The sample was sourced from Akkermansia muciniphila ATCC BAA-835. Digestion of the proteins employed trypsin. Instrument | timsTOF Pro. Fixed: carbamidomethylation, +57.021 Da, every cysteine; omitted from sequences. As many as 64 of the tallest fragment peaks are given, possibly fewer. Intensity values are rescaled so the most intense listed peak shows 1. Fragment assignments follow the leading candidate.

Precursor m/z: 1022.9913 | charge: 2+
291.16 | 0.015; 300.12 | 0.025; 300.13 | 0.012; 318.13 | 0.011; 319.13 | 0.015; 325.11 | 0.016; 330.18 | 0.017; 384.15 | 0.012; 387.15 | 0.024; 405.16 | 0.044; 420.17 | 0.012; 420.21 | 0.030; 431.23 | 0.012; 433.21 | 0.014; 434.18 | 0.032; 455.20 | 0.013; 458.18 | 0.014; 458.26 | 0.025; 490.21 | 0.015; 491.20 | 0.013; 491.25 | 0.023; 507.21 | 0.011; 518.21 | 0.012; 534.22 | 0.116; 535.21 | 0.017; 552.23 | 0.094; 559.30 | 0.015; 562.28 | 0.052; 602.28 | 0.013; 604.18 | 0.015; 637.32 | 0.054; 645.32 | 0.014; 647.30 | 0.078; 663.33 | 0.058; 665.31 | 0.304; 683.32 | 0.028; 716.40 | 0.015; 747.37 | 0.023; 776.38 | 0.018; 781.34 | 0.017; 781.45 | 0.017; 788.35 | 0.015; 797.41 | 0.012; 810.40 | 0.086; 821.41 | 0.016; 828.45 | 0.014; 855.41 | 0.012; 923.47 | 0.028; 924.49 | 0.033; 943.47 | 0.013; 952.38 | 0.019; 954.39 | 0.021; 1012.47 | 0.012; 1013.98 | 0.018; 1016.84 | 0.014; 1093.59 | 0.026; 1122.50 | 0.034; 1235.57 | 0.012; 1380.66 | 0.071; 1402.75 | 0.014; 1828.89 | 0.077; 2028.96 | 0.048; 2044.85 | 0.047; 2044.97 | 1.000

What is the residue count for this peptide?
A total of 20 residues.

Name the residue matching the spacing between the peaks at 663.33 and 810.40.
Observed 147.07, residue mass 147.07, matched to phenylalanine (F).

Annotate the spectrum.
291.16 (y3), 420.21 (y4), 491.25 (y5), 562.28 (y6), 663.33 (y7), 810.40 (y8), 923.47 (y9), 1093.59 (y11), 1380.66 (y14), 747.37 (y15^2), 1828.89 (y18), 318.13 (b3), 405.16 (b4), 552.23 (b5), 665.31 (b6), 952.38 (b9), 1122.50 (b11), 1235.57 (b12), 645.32 (y7-18), 855.41 (y17-18^2), 300.12 (b3-18), 387.15 (b4-18), 534.22 (b5-18), 647.30 (b6-18), 637.32 (a6), 1013.98 (precursor-18^2), 2044.97 (precursor), 433.21 (int(FLN[+0.9840]G))

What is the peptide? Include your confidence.
#1 TDTSFLN[+0.9840]GDAVIFTAAEGSK: 90%